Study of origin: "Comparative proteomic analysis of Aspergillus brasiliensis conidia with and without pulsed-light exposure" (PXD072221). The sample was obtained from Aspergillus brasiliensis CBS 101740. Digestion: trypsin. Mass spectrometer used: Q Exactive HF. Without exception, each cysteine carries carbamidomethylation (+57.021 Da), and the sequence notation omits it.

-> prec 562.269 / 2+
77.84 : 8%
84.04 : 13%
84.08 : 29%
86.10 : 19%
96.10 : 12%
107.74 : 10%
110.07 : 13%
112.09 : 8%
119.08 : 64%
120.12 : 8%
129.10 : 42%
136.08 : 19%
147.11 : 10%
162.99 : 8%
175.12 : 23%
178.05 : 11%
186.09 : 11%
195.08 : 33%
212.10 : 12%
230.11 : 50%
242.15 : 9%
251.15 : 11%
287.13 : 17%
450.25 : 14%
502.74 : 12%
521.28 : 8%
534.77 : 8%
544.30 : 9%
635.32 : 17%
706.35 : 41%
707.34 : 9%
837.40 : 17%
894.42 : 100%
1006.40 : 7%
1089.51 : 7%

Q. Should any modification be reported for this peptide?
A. No modification to report.

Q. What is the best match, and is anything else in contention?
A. TQGMANAFQR
ID confidence: high

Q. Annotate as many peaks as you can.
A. 84.04 is imm. Q-NH3, 112.09 is imm. R-NH3, 175.12 is y_1, 186.09 is int(QG), 212.10 is b_2-H2O, 230.11 is b_2, 287.13 is b_3, 450.25 is y_3, 521.28 is y_4, 635.32 is y_5, 706.35 is y_6, 837.40 is y_7, 894.42 is y_8